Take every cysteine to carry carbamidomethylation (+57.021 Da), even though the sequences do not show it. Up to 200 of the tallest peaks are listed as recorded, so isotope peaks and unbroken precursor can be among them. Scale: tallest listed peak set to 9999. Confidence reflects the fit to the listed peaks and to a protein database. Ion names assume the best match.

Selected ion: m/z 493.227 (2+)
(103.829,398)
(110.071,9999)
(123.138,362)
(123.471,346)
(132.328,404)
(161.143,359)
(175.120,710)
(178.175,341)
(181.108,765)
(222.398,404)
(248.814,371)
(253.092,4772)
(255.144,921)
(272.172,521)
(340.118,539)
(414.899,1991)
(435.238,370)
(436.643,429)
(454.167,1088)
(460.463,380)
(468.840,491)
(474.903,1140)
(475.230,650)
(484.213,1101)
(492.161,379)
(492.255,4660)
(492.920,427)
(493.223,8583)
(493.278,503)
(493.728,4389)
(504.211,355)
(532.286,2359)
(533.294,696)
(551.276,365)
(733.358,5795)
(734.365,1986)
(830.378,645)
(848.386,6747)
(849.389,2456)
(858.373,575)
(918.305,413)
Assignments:
mz,ion
110.071,imm(H)
175.120,y1
253.092,b2
255.144,y2-17
272.172,y2
340.118,b3
435.238,y3
454.167,b4
484.213,precursor-18(2+)
532.286,y4
533.294,y4+i
733.358,y6
734.365,y6+i
830.378,y7-18
848.386,y7
849.389,y7+i
Plausible peptides:
1) HDSNPYPR (prob. 99%)
Share of listed intensity explained: 58%; Backbone bonds with an ion: 7 of 7; Measured neutral mass: 984.439 Da; Order not shown by the fragments: none

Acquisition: This sample is of Homo sapiens origin. Note that fragmentation was by HCD.